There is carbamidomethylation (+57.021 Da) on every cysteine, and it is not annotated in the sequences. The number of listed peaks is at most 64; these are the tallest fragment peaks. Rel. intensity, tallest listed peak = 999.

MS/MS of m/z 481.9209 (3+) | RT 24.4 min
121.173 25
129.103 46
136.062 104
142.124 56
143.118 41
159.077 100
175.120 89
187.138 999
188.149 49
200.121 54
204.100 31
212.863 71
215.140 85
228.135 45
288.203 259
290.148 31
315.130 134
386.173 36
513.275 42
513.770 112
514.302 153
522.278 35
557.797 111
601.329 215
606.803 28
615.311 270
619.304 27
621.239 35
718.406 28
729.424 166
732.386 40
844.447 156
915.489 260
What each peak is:
y1 +R: 175.120
y2 +L: 288.203
y4 +PE: 514.302
y5 +S: 601.329
y6 +K: 729.424
y7 +D: 844.447
y8 +A: 915.489
y9^2 +Q: 522.278
y10^2 +A: 557.797
y11^2 +D: 615.311
b2 +TI: 215.140
y3-18^2: 200.121
y9-18^2: 513.275
y9-17^2: 513.770
y11-17^2: 606.803
DAQ internal: 315.130
Top hit: TIDAQADKSPELR
Assignment confidence: 0.99
Next best: none found
PTMs: none
Monoisotopic mass: 1442.7365 Da
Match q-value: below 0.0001
From protein: Uncharacterized protein (BruAb1_1666, Q57BJ9)
Measured neutral mass: 1442.741 Da
Order not shown by the fragments: T1-I2, P10-E11

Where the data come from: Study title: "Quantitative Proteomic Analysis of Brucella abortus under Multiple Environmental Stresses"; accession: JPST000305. Sample species: Brucella abortus. Recorded for this sample: strain: 104-M; material: cells. enzyme=trypsin. The instrument was Q Exactive.